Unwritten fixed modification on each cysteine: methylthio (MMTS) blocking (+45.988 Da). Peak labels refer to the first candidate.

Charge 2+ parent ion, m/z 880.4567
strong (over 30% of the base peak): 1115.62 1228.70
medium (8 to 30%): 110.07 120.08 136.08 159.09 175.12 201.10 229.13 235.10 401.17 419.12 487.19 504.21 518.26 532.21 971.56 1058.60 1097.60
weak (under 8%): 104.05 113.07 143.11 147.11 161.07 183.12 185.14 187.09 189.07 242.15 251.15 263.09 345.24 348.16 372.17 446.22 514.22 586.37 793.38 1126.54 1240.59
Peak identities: 586.37 [y5] | 971.56 [y9] | 1058.60 [y10] | 1115.62 [y11] | 1228.70 [y12] | 189.07 [b2] | 419.12 [b4] | 532.21 [b5] | 1097.60 [y11-H2O] | 161.07 [a2] | 504.21 [a5] | 242.15 [internal-LQ] | 104.05 [imm(M)]
Leading candidate: GMDDLIGSGTNILQGLR, confident, 99%
Mods: none
Backbone bonds with an ion: 7 of 16
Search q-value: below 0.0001
Order taken from the database: G1-M2, G9-I12, L13-R17

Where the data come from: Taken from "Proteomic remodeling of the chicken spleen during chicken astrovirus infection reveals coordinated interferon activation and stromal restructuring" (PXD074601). The sample derives from Gallus gallus. Recorded for this sample: strain: specific-pathogen-free White Leghorn; material: spleen; time: 4 days post-infection. Proteolysis was carried out with trypsin. Note that the instrument was Q Exactive.